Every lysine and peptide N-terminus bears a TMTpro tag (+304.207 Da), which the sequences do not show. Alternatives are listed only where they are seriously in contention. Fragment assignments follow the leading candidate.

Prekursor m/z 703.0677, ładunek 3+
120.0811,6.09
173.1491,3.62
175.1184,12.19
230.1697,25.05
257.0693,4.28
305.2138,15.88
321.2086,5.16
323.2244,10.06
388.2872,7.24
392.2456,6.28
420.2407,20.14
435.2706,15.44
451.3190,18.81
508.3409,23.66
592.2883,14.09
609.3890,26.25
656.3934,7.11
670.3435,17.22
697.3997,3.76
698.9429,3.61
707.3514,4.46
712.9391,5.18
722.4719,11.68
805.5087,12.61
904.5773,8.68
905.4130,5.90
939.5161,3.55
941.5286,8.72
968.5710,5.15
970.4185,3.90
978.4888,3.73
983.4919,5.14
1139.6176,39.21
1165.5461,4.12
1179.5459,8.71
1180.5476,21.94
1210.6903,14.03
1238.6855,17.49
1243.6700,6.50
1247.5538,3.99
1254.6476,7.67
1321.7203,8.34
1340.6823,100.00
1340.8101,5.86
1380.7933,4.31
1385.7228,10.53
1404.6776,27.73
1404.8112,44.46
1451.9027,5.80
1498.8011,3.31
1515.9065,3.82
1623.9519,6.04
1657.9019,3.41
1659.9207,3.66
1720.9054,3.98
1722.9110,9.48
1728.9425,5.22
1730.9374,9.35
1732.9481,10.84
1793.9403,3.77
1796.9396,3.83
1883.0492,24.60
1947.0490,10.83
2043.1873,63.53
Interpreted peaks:
  451.3190 y1
  508.3409 y2
  609.3890 y3
  722.4719 y4
  968.5710 y6
  1515.9065 y8
  420.2407 b1
  592.2883 b3
  1139.6176 b5
  1238.6855 b6
  1385.7228 b7
  1498.8011 b8
  805.5087 y5-CH4SO
  904.5773 y6-CH4SO
  1451.9027 y8-CH4SO
  1623.9519 y10-CH4SO
  1321.7203 b7-CH4SO
  392.2456 a1
  1210.6903 a6
  305.2138 whole tag
First choice: DGDKDVM[+15.9949]ITGK
Probability correct: 99%
PTMs: oxidation on M7
Elemental formula: C72[13C]21H158N16[15N]6O29S
Mass error: +0.0 ppm
Matched intensity: 33%
Backbone bonds with an ion: 8 of 10
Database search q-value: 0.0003
Residues whose order the peaks leave open: G2-D3, K4-D5

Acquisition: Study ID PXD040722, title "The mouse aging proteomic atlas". The sample was obtained from Mus musculus. Conditions of this sample: strain: C57BL/6J; genotype: wild type; mixed in run: ages 6, 15, 24 and 30 months. Digested with trypsin. The spectra were recorded on Orbitrap Fusion Lumos.